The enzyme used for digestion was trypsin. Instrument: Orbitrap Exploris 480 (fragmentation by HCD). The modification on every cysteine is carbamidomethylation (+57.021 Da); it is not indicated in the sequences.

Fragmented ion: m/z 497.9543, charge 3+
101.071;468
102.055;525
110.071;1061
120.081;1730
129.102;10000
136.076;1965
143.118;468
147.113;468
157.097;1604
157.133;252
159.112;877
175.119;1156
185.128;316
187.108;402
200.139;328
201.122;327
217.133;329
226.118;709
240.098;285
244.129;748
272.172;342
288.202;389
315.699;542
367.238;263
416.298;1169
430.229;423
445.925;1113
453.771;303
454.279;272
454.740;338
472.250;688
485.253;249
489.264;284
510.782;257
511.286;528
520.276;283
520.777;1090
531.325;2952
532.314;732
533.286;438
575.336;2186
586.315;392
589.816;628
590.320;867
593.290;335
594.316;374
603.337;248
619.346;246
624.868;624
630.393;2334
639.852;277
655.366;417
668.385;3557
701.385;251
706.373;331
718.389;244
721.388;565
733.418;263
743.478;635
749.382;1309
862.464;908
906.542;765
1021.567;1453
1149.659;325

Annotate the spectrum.
175.119 [y1 +R] | 288.202 [y2 +L] | 416.298 [y3 +K] | 531.325 [y4 +D] | 630.393 [y5 +V] | 315.699 [y5++] | 743.478 [y6 +L] | 906.542 [y7 +Y] | 453.771 [y7++] | 1021.567 [y8 +D] | 511.286 [y8++] | 1149.659 [y9 +K] | 575.336 [y9++] | 624.868 [y10++ +V] | 668.385 [y11++ +S] | 445.925 [y11+++] | 157.097 [b2 +GV] | 244.129 [b3 +S] | 586.315 [b6 +VKD] | 749.382 [b7 +Y] | 862.464 [b8 +L] | 200.139 [y3-NH3++] | 226.118 [b3-H2O] | 594.316 [b11-NH3++] | 129.102 [a2] | 721.388 [a7] | 159.112 [internal VS-CO] | 187.108 [internal VS] | 430.229 [internal SVKD] | 520.276 [internal KDYL] | 136.076 [Y immonium]

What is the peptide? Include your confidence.
GVSVKDYLVDKLR (very high, 99%)